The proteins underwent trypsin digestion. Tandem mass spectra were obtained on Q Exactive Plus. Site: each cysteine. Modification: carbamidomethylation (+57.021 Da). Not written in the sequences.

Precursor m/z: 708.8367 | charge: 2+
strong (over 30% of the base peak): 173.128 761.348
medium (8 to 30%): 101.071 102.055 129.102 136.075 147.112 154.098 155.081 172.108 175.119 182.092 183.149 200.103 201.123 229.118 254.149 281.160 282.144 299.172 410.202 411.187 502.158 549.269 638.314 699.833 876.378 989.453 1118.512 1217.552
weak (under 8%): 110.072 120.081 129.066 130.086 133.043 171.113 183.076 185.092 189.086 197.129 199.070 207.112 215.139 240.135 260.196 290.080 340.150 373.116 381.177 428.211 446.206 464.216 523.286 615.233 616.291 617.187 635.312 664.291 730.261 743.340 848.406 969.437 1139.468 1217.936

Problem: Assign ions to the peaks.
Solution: a1 at 101.071, imm. E at 102.055, y1-H2O at 129.102, y1-NH3 at 130.086, imm. C(cam) at 133.043, y1 at 147.112, internal AV at 171.113, a2 at 172.108, b2-H2O at 182.092, b2-NH3 at 183.076, b2 at 200.103, internal VE-CO at 201.123, internal VE at 229.118, y2 at 260.196, b3-H2O at 281.160, b3-NH3 at 282.144, internal CE at 290.080, b3 at 299.172, internal PDC at 373.116, y6^2 at 381.177, b4-H2O at 410.202, b4-NH3 at 411.187, b4 at 428.211, internal PDCE at 502.158, b5-H2O at 523.286, y4 at 549.269, b6-H2O at 638.314, y5 at 664.291, precursor-H2O^2 at 699.833, y6-H2O at 743.340, y6 at 761.348, y7 at 876.378, y8 at 989.453, y9 at 1118.512, b10-H2O at 1139.468, y10 at 1217.552

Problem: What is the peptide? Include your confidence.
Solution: QAVEIDPDCELK, probability 0.99

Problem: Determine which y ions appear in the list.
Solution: y1, y2, y4, y5, y6, y7, y8, y9 and y10.